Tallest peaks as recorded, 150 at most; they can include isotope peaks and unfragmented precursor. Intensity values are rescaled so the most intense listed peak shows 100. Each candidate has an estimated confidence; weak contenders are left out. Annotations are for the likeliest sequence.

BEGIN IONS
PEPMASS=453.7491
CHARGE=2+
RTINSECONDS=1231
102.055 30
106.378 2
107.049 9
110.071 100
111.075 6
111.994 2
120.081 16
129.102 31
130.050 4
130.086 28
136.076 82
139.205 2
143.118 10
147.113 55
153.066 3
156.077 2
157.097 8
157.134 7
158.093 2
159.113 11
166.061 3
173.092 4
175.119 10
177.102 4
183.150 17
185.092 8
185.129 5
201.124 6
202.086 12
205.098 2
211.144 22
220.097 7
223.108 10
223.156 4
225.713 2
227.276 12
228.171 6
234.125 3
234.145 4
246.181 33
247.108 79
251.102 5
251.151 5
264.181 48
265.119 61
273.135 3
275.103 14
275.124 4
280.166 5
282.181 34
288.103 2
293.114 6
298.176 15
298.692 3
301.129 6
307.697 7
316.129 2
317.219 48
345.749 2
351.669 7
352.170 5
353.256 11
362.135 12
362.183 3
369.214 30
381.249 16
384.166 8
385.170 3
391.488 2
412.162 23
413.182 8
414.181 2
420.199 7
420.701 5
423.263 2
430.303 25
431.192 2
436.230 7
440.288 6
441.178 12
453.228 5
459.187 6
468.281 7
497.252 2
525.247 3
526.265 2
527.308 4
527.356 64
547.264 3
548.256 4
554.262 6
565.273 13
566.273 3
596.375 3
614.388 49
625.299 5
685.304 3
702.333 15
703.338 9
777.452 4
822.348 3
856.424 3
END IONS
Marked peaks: 147.113 [y1] | 246.181 [y2] | 317.219 [y3] | 430.303 [y4] | 527.356 [y5] | 264.181 [y5(2+)] | 614.388 [y6] | 307.697 [y6(2+)] | 777.452 [y7] | 293.114 [b2] | 129.102 [y1-H2O] | 130.086 [y1-NH3] | 228.171 [y2-H2O] | 596.375 [y6-H2O] | 298.692 [y6-H2O(2+)] | 275.103 [b2-H2O] | 362.135 [b3-H2O] | 459.187 [b4-H2O] | 102.055 [a1] | 265.119 [a2] | 157.097 [internal SP-CO] | 157.134 [internal LA-CO] | 183.150 [internal PL-CO] | 185.092 [internal SP] | 185.129 [internal LA] | 211.144 [internal PL] | 223.108 [internal YS-CO] | 251.102 [internal YS] | 280.166 [internal SPL-H2O] | 282.181 [internal PLA] | 298.176 [internal SPL] | 369.214 [internal SPLA] | 381.249 [internal PLAV] | 136.076 [Imm-Y]
Sequences that fit:
  EYSPLAVK [very high]
Calculated mass: 905.4858 Da; Precursor mass error: -2.4 ppm; Intensity explained: 59%; Cleavages seen: 7 of 7; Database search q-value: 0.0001; Observed mass: 905.484 Da

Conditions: The proteins were cleaved with trypsin. Fragmentation: HCD.